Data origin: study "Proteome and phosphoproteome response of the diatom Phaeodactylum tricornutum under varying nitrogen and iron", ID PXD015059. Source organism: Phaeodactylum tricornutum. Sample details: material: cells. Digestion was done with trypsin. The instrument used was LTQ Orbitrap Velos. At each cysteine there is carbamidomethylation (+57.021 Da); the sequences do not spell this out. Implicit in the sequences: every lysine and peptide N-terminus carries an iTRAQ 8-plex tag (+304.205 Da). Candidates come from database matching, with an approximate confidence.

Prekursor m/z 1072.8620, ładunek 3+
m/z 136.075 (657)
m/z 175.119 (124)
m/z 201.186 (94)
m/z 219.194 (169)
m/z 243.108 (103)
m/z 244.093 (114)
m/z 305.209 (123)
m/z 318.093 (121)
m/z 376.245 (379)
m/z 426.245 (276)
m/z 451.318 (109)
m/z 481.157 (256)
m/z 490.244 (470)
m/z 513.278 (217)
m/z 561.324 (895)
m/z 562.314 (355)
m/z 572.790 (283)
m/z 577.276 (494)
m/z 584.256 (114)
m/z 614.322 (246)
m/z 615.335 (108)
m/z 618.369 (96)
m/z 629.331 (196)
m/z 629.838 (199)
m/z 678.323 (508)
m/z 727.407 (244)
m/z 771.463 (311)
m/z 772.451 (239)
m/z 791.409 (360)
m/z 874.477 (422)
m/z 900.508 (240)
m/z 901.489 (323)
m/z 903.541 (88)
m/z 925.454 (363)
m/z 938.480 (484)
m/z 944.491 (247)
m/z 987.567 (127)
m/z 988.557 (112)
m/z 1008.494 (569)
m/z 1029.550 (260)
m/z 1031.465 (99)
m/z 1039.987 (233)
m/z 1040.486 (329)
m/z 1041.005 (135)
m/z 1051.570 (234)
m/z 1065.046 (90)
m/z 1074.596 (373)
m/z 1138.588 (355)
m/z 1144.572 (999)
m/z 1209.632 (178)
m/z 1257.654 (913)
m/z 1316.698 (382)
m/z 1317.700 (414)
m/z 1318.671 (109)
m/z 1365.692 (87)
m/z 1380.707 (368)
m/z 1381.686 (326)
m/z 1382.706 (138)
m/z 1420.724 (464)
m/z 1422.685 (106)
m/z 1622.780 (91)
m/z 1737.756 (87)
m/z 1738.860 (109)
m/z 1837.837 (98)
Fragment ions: 175.119: y1 +R, 490.244: y4 +PM[Oxidation]A, 577.276: y5 +S, 678.323: y6 +T, 791.409: y7 +L, 938.480: y8 +F, 1051.570: y9 +L, 1138.588: y10 +S, 1209.632: y11 +A, 1380.707: y13 +GN, 376.245: b1 +A, 561.324: b3 +NA, 771.463: b5 +PL, 900.508: b6 +E, 1029.550: b7 +Q[Deamidated], 1144.572: b8 +D, 1257.654: b9 +L, 1420.724: b10 +Y, 1622.780: b12 +SD, 426.245: y4-64, 513.278: y5-64, 614.322: y6-64, 727.407: y7-64, 874.477: y8-64, 987.567: y9-64, 1074.596: y10-64, 1316.698: y13-64, 243.108: internal GNA, 318.093: internal SDD, 481.157: internal YSDD, 584.256: internal PLEQ[Deamidated]D, 136.075: Imm-Y, 1317.700: y13-64 iso1
Rank 1: ANAPLEQ[Deamidated]DLYSDDVGNASLFLTSPM[Oxidation]AR
Confidence in the match: 45%
Competing matches: AN[Deamidated]APLEQDLYSDDVGNASLFLTSPM[Oxidation]AR, probability 45%
The fragments leave the site open.
Source protein: Enoyl-[acyl-carrier-protein] reductase (NADH) (PTTT1_LOCUS28402, A0A8J9S8F9); Neutral mass: 3215.564 Da